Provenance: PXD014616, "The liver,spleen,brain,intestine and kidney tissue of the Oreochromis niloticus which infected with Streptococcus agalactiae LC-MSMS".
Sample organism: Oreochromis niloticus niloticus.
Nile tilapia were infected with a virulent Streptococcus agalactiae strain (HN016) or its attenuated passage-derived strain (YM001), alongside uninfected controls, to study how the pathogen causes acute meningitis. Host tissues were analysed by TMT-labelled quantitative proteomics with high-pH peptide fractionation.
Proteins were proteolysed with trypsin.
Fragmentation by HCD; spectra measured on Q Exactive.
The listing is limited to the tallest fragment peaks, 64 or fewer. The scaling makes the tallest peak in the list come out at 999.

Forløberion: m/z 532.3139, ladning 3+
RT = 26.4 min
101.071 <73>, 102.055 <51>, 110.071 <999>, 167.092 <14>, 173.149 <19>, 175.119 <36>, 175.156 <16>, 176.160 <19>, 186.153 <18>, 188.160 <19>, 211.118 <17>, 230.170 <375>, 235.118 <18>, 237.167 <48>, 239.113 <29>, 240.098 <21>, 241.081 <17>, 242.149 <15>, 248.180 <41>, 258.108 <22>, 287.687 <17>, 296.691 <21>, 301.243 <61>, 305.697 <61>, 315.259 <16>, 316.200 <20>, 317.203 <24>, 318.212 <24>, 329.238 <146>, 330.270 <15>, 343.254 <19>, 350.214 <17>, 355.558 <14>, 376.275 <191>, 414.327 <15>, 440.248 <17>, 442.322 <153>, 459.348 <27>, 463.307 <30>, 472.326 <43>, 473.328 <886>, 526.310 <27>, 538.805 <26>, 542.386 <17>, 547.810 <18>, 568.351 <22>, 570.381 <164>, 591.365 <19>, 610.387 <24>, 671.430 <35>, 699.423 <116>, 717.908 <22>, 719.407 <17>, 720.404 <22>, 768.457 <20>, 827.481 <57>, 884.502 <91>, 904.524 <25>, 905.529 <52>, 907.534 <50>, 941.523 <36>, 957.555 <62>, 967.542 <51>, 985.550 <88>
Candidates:
1. (+229.16)-VLQEQGTHPK(+229.16)	firm
Modifications: a TMT 6/10/11-plex tag on the N-terminus and a TMT 6/10/11-plex tag on K10
Bonds covered: 9 of 9
From protein: Myosin-9 (MYH9, A0A669EBV6)
Protein positions: 543-552
Protein's organism: Oreochromis niloticus
Observed mass: 1593.920 Da
Order not shown by the fragments: none
Fragment assignments: 110.071 [H immonium]; 473.328 [y2+]; 230.170 [tag ion]; 376.275 [y1+]; 570.381 [b3+]; 442.322 [b2+]; 329.238 [b1+]; 699.423 [b4+]; 884.502 [b6+]; 985.550 [b7+]; 101.071 [Q immonium]; 957.555 [a7+]; 305.697 [y3++]; 301.243 [a1+]; 827.481 [b5+]; 967.542 [b7-H2O+]; 102.055 [E immonium]; 237.167 [y2++]; 671.430 [a4+]; 239.113 [internal TH]; 526.310 [p-H2O+++]; 610.387 [y3+]; 258.108 [internal QE]; 240.098 [internal QE-H2O]; 768.457 [y5+]; 235.118 [internal HP]; 211.118 [internal TH-CO]; 542.386 [a3+]; 440.248 [y6-NH3++]; 242.149 [internal LQ]; 414.327 [a2+]